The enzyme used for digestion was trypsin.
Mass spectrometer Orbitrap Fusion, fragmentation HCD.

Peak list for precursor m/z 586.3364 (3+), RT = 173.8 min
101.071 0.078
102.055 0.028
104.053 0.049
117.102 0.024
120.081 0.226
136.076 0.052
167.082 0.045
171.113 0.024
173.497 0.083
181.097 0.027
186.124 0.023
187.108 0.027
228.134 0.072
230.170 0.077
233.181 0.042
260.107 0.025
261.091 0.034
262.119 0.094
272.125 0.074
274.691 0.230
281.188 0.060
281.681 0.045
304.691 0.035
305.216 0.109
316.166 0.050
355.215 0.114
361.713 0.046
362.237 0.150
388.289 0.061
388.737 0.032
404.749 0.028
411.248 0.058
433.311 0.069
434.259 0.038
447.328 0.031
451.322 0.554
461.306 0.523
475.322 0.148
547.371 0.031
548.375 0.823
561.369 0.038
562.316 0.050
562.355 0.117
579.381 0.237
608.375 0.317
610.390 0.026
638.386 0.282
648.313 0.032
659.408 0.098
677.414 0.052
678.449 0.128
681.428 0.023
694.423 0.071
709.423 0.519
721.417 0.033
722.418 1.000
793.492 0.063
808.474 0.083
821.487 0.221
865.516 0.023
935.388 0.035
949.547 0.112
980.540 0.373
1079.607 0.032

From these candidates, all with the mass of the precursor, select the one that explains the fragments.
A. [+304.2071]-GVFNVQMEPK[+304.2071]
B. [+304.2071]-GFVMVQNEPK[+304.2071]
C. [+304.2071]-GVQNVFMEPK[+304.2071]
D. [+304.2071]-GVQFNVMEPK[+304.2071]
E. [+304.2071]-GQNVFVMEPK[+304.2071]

Result: A, [+304.2071]-GVFNVQMEPK[+304.2071].

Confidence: secure, 99%
Fragment assignments: imm. Q = 101.071, imm. E = 102.055, imm. M = 104.053, imm. F = 120.081, internal-VQ = 228.134, internal-QM = 260.107, internal-ME = 261.091, internal-FN = 262.119, y2++ = 274.691, tag ion = 305.216, b1 = 362.237, a2 = 433.311, y1 = 451.322, b2 = 461.306, y2 = 548.375, b3 = 608.375, y3-H2O = 659.408, y3 = 677.414, a4 = 694.423, b4 = 722.418, a5 = 793.492, b5 = 821.487, b6 = 949.547